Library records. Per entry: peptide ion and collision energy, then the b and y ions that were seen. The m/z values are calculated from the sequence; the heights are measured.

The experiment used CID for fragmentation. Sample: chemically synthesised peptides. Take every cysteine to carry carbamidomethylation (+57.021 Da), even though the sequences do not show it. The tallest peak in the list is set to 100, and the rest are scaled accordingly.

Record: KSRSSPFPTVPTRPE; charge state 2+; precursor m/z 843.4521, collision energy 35
245.113;2 [y2]
372.235;7 [b3]
395.714;1 [b7^2]
401.214;2 [y3]
459.267;3 [b4]
494.764;2 [b9^2]
502.262;1 [y4]
544.298;2 [b10^2]
546.299;2 [b5]
592.825;1 [b11^2]
599.315;34 [y5]
614.322;1 [y11^2]
643.352;2 [b6]
657.838;3 [y12^2]
698.383;11 [y6]
721.399;51 [b13^2]
735.889;27 [y13^2]
769.926;56 [b14^2]
779.405;100 [y14^2]
790.421;16 [b7]
799.431;6 [y7]
887.473;2 [b8]
896.484;29 [y8]
988.521;4 [b9]
1043.552;16 [y9]
1087.589;42 [b10]
1140.605;37 [y10]
1184.642;2 [b11]
1227.637;16 [y11]
1285.690;3 [b12]
1314.669;28 [y12]

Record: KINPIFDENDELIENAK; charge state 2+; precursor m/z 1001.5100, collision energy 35
332.193;15 [y3]
356.229;17 [b3]
453.282;3 [b4]
461.235;42 [y4]
536.277;2 [b9^2]
566.366;18 [b5]
574.320;30 [y5]
587.783;5 [y10^2]
593.791;2 [b10^2]
645.296;1 [y11^2]
658.312;3 [b11^2]
687.404;29 [y6]
713.434;27 [b6]
714.854;16 [b12^2]
718.831;4 [y12^2]
771.396;3 [b13^2]
775.373;8 [y13^2]
816.446;61 [y7]
823.899;39 [y14^2]
828.461;60 [b7]
880.921;42 [y15^2]
892.939;4 [b15^2]
928.457;49 [b16^2]
931.473;14 [y8]
937.463;15 [y16^2]
957.504;26 [b8]
1045.516;29 [y9]
1071.547;9 [b9]
1174.559;76 [y10]
1186.574;57 [b10]
1289.586;89 [y11]
1315.616;21 [b11]
1428.701;26 [b12]
1436.654;87 [y12]
1541.785;40 [b13]
1549.738;8 [y13]
1646.791;100 [y14]
1670.827;19 [b14]
1760.834;11 [y15]
1784.870;5 [b15]
1855.907;3 [b16]
1873.918;4 [y16]

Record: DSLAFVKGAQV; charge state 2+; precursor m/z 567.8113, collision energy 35
203.066;3 [b2]
246.145;14 [y2]
316.150;26 [b3]
317.182;4 [y3]
374.203;14 [y4]
374.721;4 [y7^2]
387.187;49 [b4]
445.243;3 [b9^2]
466.782;17 [y9^2]
502.298;42 [y5]
509.272;100 [b10^2]
510.298;22 [y10^2]
534.256;38 [b5]
601.367;63 [y6]
633.324;45 [b6]
748.435;95 [y7]
761.419;16 [b7]
818.441;2 [b8]
819.472;48 [y8]
889.478;48 [b9]
932.556;4 [y9]
1017.536;19 [b10]

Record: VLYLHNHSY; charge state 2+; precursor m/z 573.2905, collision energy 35
182.081;4 [y1]
213.160;22 [b2]
269.113;18 [y2]
329.141;7 [y5^2]
376.223;41 [b3]
385.683;6 [y6^2]
406.172;8 [y3]
439.238;22 [b7^2]
467.214;100 [y7^2]
482.754;64 [b8^2]
489.307;6 [b4]
520.215;24 [y4]
523.756;35 [y8^2]
626.366;18 [b5]
657.274;50 [y5]
740.409;5 [b6]
770.358;38 [y6]
877.468;27 [b7]
933.421;63 [y7]
964.500;2 [b8]
1046.505;2 [y8]